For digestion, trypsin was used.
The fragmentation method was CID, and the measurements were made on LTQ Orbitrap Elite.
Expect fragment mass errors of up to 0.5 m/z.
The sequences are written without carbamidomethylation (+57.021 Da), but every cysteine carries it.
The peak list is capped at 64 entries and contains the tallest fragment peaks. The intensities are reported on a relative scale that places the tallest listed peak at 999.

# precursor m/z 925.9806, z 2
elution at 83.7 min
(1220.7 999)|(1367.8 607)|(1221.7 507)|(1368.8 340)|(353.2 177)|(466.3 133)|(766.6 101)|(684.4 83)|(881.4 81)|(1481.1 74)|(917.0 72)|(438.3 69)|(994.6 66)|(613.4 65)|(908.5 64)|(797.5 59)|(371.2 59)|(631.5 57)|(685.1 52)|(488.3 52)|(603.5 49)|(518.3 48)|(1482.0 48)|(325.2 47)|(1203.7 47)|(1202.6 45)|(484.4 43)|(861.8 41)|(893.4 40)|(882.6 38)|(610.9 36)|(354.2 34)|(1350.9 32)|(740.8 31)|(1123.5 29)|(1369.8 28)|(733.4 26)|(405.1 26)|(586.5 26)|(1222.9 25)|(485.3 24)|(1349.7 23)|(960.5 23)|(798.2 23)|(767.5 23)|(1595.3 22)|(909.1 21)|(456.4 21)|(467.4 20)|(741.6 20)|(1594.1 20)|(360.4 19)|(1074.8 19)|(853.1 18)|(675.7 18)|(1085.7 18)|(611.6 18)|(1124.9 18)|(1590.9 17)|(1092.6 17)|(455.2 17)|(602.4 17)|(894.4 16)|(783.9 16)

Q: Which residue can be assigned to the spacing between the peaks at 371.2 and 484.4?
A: Peak-to-peak difference 113.2; matches leucine or isoleucine (L/I), residue mass 113.1.

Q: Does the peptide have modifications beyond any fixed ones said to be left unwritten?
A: No modification to report.

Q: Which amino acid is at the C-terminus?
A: Lysine (K).

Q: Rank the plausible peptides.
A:
- EQLIFPEIDYDKVNK, almost certain, 99%

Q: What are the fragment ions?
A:
m/z 353.2: b3-H2O+
m/z 360.4: y3+
m/z 371.2: b3+
m/z 456.4: a4+
m/z 466.3: b4-H2O+
m/z 484.4: b4+
m/z 488.3: y4+
m/z 586.5: y5-NH3+
m/z 610.9: y10++
m/z 613.4: b5-H2O+
m/z 631.5: b5+
m/z 684.4: y11++
m/z 766.6: y6+
m/z 767.5: y6+ 13C
m/z 797.5: y13++
m/z 861.8: y14++
m/z 881.4: y7+
m/z 882.6: y7+ 13C
m/z 994.6: y8+
m/z 1085.7: b9+
m/z 1123.5: y9+
m/z 1202.6: y10-H2O+
m/z 1203.7: y10-NH3+
m/z 1220.7: y10+
m/z 1221.7: y10+ 13C
m/z 1349.7: y11-H2O+
m/z 1350.9: y11-NH3+
m/z 1367.8: y11+
m/z 1368.8: y11+ 13C
m/z 1481.1: y12+
m/z 1482.0: y12+ 13C
m/z 1590.9: b13+

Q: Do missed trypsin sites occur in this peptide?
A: The count is 1, after K12.